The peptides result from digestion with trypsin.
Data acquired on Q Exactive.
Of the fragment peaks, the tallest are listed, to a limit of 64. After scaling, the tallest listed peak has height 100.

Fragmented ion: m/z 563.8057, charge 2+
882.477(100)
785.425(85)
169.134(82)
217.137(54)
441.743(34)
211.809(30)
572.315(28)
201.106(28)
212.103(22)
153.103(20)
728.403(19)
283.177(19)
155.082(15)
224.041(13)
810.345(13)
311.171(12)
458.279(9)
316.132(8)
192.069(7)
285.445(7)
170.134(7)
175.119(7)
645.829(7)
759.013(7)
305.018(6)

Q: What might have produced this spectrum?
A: LMPGGVNSPVR (near certain, 99%)

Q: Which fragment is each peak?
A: {"int. PG": 155.082, "y1": 175.119, "int. PGG": 212.103, "a2": 217.137, "int. PGGV": 311.171, "y9(2+)": 441.743, "y5": 572.315, "y7": 728.403, "y8": 785.425, "y9": 882.477}

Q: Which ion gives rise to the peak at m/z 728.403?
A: mz=728.403; ion=y7; description=the last 7 residues (GVNSPVR), charge 1+